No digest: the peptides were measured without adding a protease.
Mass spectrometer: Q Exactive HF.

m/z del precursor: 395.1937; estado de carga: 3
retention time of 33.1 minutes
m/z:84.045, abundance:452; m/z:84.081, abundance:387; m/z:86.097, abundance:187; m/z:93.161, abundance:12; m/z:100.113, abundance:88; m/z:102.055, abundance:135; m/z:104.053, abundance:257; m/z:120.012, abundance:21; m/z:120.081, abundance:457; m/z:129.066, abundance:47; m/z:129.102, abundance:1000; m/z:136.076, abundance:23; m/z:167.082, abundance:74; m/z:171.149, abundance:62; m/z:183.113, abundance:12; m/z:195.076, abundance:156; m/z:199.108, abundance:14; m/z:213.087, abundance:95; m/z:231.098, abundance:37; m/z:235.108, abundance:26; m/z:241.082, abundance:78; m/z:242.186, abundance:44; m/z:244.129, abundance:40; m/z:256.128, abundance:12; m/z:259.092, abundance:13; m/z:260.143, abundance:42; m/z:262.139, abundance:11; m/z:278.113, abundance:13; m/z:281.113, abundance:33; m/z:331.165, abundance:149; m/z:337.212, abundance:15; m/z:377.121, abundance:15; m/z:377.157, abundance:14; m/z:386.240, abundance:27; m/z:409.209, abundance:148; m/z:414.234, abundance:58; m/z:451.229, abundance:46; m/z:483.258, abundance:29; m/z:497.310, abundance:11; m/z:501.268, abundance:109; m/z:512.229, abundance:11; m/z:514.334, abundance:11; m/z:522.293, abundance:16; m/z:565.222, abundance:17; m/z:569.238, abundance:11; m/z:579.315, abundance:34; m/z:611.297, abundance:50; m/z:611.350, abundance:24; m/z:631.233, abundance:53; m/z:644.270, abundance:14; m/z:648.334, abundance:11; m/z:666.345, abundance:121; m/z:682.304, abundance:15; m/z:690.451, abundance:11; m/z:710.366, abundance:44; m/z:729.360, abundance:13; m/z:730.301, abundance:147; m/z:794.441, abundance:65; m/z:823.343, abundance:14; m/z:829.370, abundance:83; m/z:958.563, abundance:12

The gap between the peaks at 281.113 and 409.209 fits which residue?
The observed gap, 128.096, agrees with the residue mass of lysine (K), 128.095.

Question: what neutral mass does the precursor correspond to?
1182.559 Da; that is (m/z − 1.00728) times 3.

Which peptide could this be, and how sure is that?
#1 EEMKSGLKDF - 99%

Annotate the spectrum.
84.05: E-H2O immonium
84.08: K-NH3 immonium
86.10: L/I immonium
102.06: a1+
104.05: M immonium
120.08: F immonium
231.10: a2+
241.08: b2-H2O+
259.09: b2+
281.11: y2+
386.24: int. KSGL
409.21: y3+
414.23: int. GLKD
522.29: y4+
579.32: y5+
644.27: b6-H2O+
648.33: y6-H2O+
666.35: y6+
794.44: y7+

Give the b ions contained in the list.
b2.

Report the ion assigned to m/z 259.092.
The ion b2+ accounts for m/z 259.092: the first 2 residues (EE), charge 1+.